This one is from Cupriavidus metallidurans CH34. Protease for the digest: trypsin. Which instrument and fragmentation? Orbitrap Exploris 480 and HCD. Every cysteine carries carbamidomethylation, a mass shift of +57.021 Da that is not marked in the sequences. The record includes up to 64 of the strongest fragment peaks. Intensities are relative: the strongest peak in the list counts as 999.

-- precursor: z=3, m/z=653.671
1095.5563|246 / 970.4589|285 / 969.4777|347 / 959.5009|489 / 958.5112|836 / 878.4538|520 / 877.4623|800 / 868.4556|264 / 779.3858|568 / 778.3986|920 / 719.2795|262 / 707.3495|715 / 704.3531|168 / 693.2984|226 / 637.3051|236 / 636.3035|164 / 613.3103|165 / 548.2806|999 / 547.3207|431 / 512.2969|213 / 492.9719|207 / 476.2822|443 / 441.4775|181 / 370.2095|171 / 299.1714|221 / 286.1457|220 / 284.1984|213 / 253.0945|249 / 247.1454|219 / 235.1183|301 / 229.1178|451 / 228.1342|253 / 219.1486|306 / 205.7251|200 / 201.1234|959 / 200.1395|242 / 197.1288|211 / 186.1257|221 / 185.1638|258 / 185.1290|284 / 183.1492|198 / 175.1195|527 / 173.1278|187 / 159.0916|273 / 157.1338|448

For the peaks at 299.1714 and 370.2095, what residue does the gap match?
Here the gap is 71.0381, a match for alanine (A) with its residue mass of 71.0371.

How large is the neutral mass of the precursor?
Result 1957.991 Da; calc: (m/z − 1.00728) × 3.

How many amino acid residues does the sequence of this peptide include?
Length: 19 residues.

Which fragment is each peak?
175.1195 y1 +R
476.2822 y4 +TSL
547.3207 y5 +A
707.3495 y6 +C
778.3986 y7 +A
877.4623 y8 +V
299.1714 b3 +IGQ
370.2095 b4 +A
969.4777 b10
284.1984 AIV internal

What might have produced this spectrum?
IGQAQDVADAIVACATSLR, probability 0.99

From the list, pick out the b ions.
b3, b4 and b10.

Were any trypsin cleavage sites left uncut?
No.

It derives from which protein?
NAD-dependent epimerase/dehydratase:Short-chain dehydrogenase/reductase SDR (Rmet_1911, Q1LM36), residues 215 to 233.

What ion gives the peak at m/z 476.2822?
It is y4 at m/z 476.2822: the last 4 residues (TSLR), charge 1+.